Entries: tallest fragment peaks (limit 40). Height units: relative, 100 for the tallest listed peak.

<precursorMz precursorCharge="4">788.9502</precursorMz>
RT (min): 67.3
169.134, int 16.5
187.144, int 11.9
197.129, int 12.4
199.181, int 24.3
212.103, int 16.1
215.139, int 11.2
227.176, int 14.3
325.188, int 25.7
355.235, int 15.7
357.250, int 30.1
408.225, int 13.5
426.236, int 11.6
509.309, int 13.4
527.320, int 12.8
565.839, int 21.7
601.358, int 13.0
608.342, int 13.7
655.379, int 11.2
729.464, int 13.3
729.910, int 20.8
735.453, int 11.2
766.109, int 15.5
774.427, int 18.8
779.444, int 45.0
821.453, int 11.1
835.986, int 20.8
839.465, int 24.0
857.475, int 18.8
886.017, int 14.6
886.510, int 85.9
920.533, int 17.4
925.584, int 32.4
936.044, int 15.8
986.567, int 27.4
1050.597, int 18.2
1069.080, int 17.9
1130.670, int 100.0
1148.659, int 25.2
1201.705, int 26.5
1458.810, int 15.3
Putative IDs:
* IIQTAQTTPVQTVTIVQ[Deamidated]QAPLGQHQLPIK: possible
* IIQTAQTTPVQTVTIVQQ[Deamidated]APLGQHQLPIK: possible
Taxon: Homo sapiens
Peak annotations, assuming the first:
mz,ion
169.134,internal PV-CO
187.144,internal TI-CO
197.129,internal PV
199.181,a2+
215.139,internal TI
227.176,b2+
325.188,internal PVQ
355.235,b3+
357.250,y3+
426.236,internal TPVQ
509.309,b5-H2O+
527.320,b5+
565.839,y10++
601.358,y11++
655.379,b6+
729.910,y13++
735.453,y6+
766.109,y21+++
779.444,y14++
835.986,y15++
839.465,b8-H2O+
857.475,b8+
886.510,y16++
920.533,y8+
936.044,y17++
986.567,y18++
1050.597,y19++
1130.670,y10+
1148.659,y21++
1201.705,y11+
1458.810,y13+

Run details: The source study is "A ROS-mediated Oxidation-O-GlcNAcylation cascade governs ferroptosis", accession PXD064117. Source species: Homo sapiens. The sample: material: immunoprecipitated FOXK2 protein; extract: FOXK2 immunoprecipitation, S-Trap digest. Cleaved with trypsin. Acquisition: HCD on Orbitrap Fusion Lumos.